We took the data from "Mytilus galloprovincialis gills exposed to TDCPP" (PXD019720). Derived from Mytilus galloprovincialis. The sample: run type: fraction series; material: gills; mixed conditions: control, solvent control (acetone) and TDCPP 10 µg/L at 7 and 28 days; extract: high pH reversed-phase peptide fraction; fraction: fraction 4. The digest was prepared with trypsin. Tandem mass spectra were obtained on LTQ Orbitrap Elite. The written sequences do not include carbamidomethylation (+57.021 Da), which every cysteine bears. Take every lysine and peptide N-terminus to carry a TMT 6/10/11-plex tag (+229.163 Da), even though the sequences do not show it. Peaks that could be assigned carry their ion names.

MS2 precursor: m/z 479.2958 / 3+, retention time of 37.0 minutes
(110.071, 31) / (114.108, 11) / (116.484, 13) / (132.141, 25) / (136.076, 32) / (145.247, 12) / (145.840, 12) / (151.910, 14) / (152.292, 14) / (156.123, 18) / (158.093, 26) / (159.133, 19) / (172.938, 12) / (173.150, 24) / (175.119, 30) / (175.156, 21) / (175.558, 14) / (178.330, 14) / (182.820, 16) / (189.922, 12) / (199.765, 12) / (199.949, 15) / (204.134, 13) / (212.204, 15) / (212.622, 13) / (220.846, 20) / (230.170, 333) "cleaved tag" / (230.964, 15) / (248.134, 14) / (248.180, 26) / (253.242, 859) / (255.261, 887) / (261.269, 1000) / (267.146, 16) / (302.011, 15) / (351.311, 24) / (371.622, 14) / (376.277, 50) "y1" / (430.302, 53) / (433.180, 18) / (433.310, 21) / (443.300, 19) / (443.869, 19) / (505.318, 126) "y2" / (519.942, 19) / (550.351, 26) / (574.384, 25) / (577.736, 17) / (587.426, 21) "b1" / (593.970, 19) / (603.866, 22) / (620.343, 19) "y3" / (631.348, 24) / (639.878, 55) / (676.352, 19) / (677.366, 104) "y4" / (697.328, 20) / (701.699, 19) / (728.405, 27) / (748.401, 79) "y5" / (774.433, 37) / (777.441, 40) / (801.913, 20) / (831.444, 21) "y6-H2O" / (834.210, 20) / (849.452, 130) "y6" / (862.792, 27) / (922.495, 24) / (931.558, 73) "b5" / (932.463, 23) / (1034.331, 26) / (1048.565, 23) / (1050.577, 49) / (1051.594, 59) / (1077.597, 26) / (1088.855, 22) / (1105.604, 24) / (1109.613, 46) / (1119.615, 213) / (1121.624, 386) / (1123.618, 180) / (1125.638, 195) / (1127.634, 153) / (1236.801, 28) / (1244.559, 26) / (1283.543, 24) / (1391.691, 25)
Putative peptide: KTAGDEK
Match probability: 90%
Chemical formula: C54[13C]12H113N12[15N]3O19; Calculated mass: 1434.8651 Da; Explained intensity: 15%; Cleavages seen: 6 of 6; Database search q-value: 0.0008; Species: Mytilus galloprovincialis; Residues the ladder does not order: none